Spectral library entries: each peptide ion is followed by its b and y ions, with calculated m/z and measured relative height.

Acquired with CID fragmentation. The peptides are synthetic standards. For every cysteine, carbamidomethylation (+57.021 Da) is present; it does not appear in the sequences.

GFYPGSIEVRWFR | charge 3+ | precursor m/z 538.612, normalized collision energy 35
```
950.462; 1 "b9"
892.479; 1 "y6"
851.393; 1 "b8"
778.904; 1 "y12++"
763.436; 1 "y5"
722.351; 1 "b7"
720.359; 1 "b12++"
705.370; 191 "y11++"
664.368; 1 "y4"
646.825; 2 "b11++"
623.838; 999 "y10++"
609.267; 2 "b6"
575.312; 23 "y9++"
553.785; 1 "b10++"
546.801; 2 "y8++"
522.235; 4 "b5"
508.267; 3 "y3"
503.285; 11 "y7++"
465.213; 8 "b4"
446.743; 3 "y6++"
382.222; 10 "y5++"
368.160; 96 "b3"
322.187; 2 "y2"
205.097; 25 "b2"
175.119; 1 "y1"
```

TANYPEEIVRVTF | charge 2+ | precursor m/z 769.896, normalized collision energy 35
```
1437.737; 1 "y12"
1373.706; 6 "b12"
1366.700; 24 "y11"
1272.658; 180 "b11"
1252.657; 74 "y10"
1173.590; 76 "b10"
1089.594; 999 "y9"
1017.489; 106 "b9"
992.541; 38 "y8"
918.420; 53 "b8"
863.499; 56 "y7"
805.336; 28 "b7"
734.456; 85 "y6"
719.372; 9 "y12++"
687.357; 485 "b12++"
683.854; 116 "y11++"
676.294; 28 "b6"
636.833; 82 "b11++"
626.832; 86 "y10++"
621.372; 143 "y5"
587.299; 95 "b10++"
547.251; 12 "b5"
545.301; 106 "y9++"
522.303; 294 "y4"
496.774; 3 "y8++"
450.198; 217 "b4"
432.253; 20 "y7++"
366.202; 17 "y3"
287.135; 69 "b3"
267.134; 75 "y2"
```

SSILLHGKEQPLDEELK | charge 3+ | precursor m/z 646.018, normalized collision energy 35
```
1535.806; 1 "y13"
1418.764; 1 "b13"
1303.737; 5 "b12"
1285.663; 39 "y11"
1228.642; 17 "y10"
1190.653; 1 "b11"
1100.547; 85 "y9"
1093.600; 153 "b10"
971.504; 48 "y8"
965.541; 39 "b9"
925.007; 35 "y16++"
895.470; 159 "b16++"
881.491; 280 "y15++"
843.446; 966 "y7"
838.928; 445 "b15++"
836.499; 85 "b8"
824.949; 858 "y14++"
774.407; 70 "b14++"
768.407; 999 "y13++"
746.393; 98 "y6"
711.865; 905 "y12++"
709.886; 310 "b13++"
708.404; 36 "b7"
652.372; 54 "b12++"
651.382; 77 "b6"
633.309; 198 "y5"
614.825; 78 "y10++"
595.830; 45 "b11++"
550.777; 254 "y9++"
547.304; 303 "b10++"
518.282; 225 "y4"
514.324; 68 "b5"
486.256; 52 "y8++"
483.274; 42 "b9++"
422.227; 282 "y7++"
418.753; 12 "b8++"
401.239; 139 "b4"
389.239; 28 "y3"
373.700; 42 "y6++"
326.195; 38 "b6++"
317.158; 1 "y5++"
288.155; 104 "b3"
260.197; 227 "y2"
195.123; 10 "y3++"
```

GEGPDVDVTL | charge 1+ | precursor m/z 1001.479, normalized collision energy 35
```
870.384; 696 "b9"
815.415; 397 "y8"
769.336; 999 "b8"
758.393; 95 "y7"
670.268; 209 "b7"
555.241; 185 "b6"
546.313; 30 "y5"
456.173; 41 "b5"
341.146; 12 "b4"
```

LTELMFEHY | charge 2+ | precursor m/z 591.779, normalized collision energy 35
```
1069.466; 125 "y8"
1001.476; 104 "b8"
968.418; 999 "y7"
864.417; 59 "b7"
839.376; 574 "y6"
735.375; 99 "b6"
726.292; 906 "y5"
595.251; 35 "y4"
535.237; 106 "y8++"
501.242; 91 "b8++"
484.713; 77 "y7++"
457.266; 364 "b4"
448.183; 253 "y3"
420.191; 7 "y6++"
363.649; 25 "y5++"
344.182; 230 "b3"
319.140; 240 "y2"
298.129; 12 "y4++"
215.139; 251 "b2"
182.081; 20 "y1"
```

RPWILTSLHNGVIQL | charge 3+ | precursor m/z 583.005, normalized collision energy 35
```
1194.684; 1 "y11"
1104.631; 1 "b9"
1081.600; 1 "y10"
980.552; 2 "y9"
967.572; 1 "b8"
893.520; 1 "y8"
854.488; 2 "b7"
808.457; 999 "b14++"
795.954; 1 "y14++"
780.436; 5 "y7"
767.456; 2 "b6"
744.428; 799 "b13++"
687.886; 735 "b12++"
666.409; 6 "b5"
654.388; 1 "y12++"
643.377; 5 "y6"
638.352; 17 "b11++"
609.841; 5 "b10++"
553.325; 18 "b4"
552.819; 12 "b9++"
541.304; 4 "y10++"
529.334; 3 "y5"
490.780; 5 "y9++"
484.290; 2 "b8++"
447.264; 2 "y8++"
440.240; 1 "b3"
427.748; 2 "b7++"
384.232; 4 "b6++"
373.245; 53 "y3"
333.708; 2 "b5++"
277.166; 1 "b4++"
260.160; 56 "y2"
254.161; 2 "b2"
```

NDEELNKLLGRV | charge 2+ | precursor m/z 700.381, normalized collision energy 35
```
1285.711; 3 "y11"
1282.675; 1 "b11"
1170.684; 72 "y10"
1126.574; 21 "b10"
1069.552; 156 "b9"
1041.641; 210 "y9"
956.468; 171 "b8"
912.599; 384 "y8"
843.384; 47 "b7"
799.515; 537 "y7"
715.289; 38 "b6"
685.472; 239 "y6"
643.359; 140 "y11++"
641.841; 238 "b11++"
601.246; 84 "b5"
585.846; 999 "y10++"
563.791; 7 "b10++"
557.377; 602 "y5"
535.280; 6 "b9++"
521.324; 155 "y9++"
488.162; 153 "b4"
456.803; 57 "y8++"
444.293; 467 "y4"
422.196; 2 "b7++"
400.261; 11 "y7++"
359.120; 109 "b3"
343.240; 15 "y6++"
331.209; 297 "y3"
274.187; 25 "y2"
230.077; 56 "b2"
```

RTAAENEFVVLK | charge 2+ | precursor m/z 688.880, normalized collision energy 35
```
1230.648; 456 "b11"
1220.652; 47 "y11"
1119.604; 41 "y10"
1117.564; 999 "b10"
1048.567; 11 "y9"
1018.495; 839 "b9"
977.530; 10 "y8"
919.427; 443 "b8"
848.488; 59 "y7"
772.358; 396 "b7"
734.445; 13 "y6"
643.316; 52 "b6"
615.828; 14 "b11++"
610.830; 3 "y11++"
605.402; 132 "y5"
560.306; 4 "y10++"
559.285; 107 "b10++"
529.273; 111 "b5"
509.751; 351 "b9++"
489.269; 1 "y8++"
460.217; 182 "b8++"
458.334; 49 "y4"
424.747; 1 "y7++"
400.230; 23 "b4"
386.683; 52 "b7++"
367.726; 1 "y6++"
359.265; 179 "y3"
329.193; 11 "b3"
322.162; 3 "b6++"
260.197; 204 "y2"
258.156; 7 "b2"
```

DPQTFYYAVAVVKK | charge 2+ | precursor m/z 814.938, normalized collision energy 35
```
1482.763; 3 "b13"
1416.789; 9 "y12"
1354.668; 17 "b12"
1288.730; 87 "y11"
1255.599; 24 "b11"
1187.682; 117 "y10"
1156.531; 32 "b10"
1085.494; 27 "b9"
1040.614; 181 "y9"
986.425; 25 "b8"
915.388; 29 "b7"
877.551; 93 "y8"
757.424; 999 "y13++"
752.325; 52 "b6"
714.487; 56 "y7"
708.898; 42 "y12++"
643.450; 32 "y6"
594.345; 5 "y10++"
589.262; 23 "b5"
544.382; 44 "y5"
473.345; 24 "y4"
442.193; 29 "b4"
439.279; 1 "y8++"
374.276; 22 "y3"
341.146; 9 "b3"
275.208; 12 "y2"
```

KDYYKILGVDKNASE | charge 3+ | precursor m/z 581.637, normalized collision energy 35
```
1336.711; 1 "y12"
1195.636; 9 "b10"
1173.647; 3 "y11"
1080.609; 7 "b9"
1045.552; 22 "y10"
981.540; 7 "b8"
932.468; 120 "y9"
924.519; 17 "b7"
819.384; 382 "y8"
811.435; 86 "b6"
807.904; 999 "y14++"
798.425; 261 "b14++"
762.363; 86 "y7"
754.909; 174 "b13++"
750.391; 236 "y13++"
719.390; 24 "b12++"
698.351; 118 "b5"
668.859; 53 "y12++"
663.294; 184 "y6"
662.369; 14 "b11++"
598.322; 45 "b10++"
587.327; 21 "y11++"
570.256; 233 "b4"
548.267; 53 "y5"
540.808; 54 "b9++"
523.280; 51 "y10++"
491.274; 19 "b8++"
466.738; 50 "y9++"
462.763; 99 "b7++"
420.173; 7 "y4"
410.196; 3 "y8++"
407.193; 21 "b3"
406.221; 64 "b6++"
381.685; 13 "y7++"
349.679; 4 "b5++"
332.151; 1 "y6++"
306.130; 4 "y3"
244.129; 24 "b2"
235.092; 45 "y2"
204.100; 1 "b3++"
```

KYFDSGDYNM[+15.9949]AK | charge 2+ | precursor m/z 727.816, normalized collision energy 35
```
1326.531; 547 "y11"
1308.520; 125 "b11"
1237.483; 56 "b10"
1163.467; 703 "y10"
1090.448; 58 "b9"
1016.399; 431 "y9"
976.405; 53 "b8"
901.372; 999 "y8"
814.340; 417 "y7"
813.341; 538 "b7"
757.319; 67 "y6"
698.314; 36 "b6"
663.769; 94 "y11++"
654.764; 33 "b11++"
642.292; 622 "y5"
641.293; 66 "b5"
619.245; 85 "b10++"
582.237; 12 "y10++"
554.261; 695 "b4"
545.727; 12 "b9++"
488.706; 2 "b8++"
479.228; 65 "y4"
451.190; 4 "y8++"
439.234; 99 "b3"
407.174; 17 "b7++"
379.163; 6 "y6++"
365.185; 38 "y3"
292.166; 118 "b2"
218.150; 15 "y2"
```